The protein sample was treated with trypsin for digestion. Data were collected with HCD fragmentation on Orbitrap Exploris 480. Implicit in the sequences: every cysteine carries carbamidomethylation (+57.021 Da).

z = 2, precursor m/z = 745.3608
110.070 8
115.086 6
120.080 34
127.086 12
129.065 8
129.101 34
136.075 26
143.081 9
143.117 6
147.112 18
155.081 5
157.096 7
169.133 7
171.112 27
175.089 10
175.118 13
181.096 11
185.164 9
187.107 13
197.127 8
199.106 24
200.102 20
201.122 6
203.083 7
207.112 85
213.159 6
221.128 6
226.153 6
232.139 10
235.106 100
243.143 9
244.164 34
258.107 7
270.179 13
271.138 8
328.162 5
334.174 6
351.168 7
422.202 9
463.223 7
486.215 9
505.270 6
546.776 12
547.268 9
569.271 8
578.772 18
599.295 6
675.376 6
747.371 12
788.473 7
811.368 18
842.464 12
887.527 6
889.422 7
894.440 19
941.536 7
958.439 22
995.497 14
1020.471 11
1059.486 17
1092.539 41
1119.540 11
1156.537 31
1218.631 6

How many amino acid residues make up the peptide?
A total of 14 residues.

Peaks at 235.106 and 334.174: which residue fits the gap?
That is a gap of 99.068, so it matches valine (V) (residue mass 99.068).

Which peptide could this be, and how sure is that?
SFVPTFGNAFAGM[+15.9949]K, 99%

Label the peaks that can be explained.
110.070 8 unassigned
115.086 6 unassigned
120.080 34 F immonium
127.086 12 unassigned
129.065 8 unassigned
129.101 34 y1-18
136.075 26 unassigned
143.081 9 unassigned
143.117 6 unassigned
147.112 18 y1
155.081 5 unassigned
157.096 7 unassigned
169.133 7 unassigned
171.112 27 unassigned
175.089 10 unassigned
175.118 13 unassigned
181.096 11 unassigned
185.164 9 unassigned
187.107 13 unassigned
197.127 8 unassigned
199.106 24 unassigned
200.102 20 unassigned
201.122 6 unassigned
203.083 7 unassigned
207.112 85 a2
213.159 6 unassigned
221.128 6 unassigned
226.153 6 unassigned
232.139 10 unassigned
235.106 100 b2
243.143 9 unassigned
244.164 34 unassigned
258.107 7 unassigned
270.179 13 unassigned
271.138 8 unassigned
328.162 5 unassigned
334.174 6 b3
351.168 7 y3
422.202 9 y4
463.223 7 unassigned
486.215 9 unassigned
505.270 6 y5-64
546.776 12 y11-64^2
547.268 9 unassigned
569.271 8 y5
578.772 18 y11^2
599.295 6 unassigned
675.376 6 unassigned
747.371 12 y8-64
788.473 7 unassigned
811.368 18 y8
842.464 12 unassigned
887.527 6 unassigned
889.422 7 unassigned
894.440 19 y9-64
941.536 7 unassigned
958.439 22 y9
995.497 14 unassigned
1020.471 11 unassigned
1059.486 17 y10
1092.539 41 y11-64
1119.540 11 unassigned
1156.537 31 y11
1218.631 6 unassigned

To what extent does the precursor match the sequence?
Compared with the calculated m/z (745.3608), the error amounts to -0.1 ppm.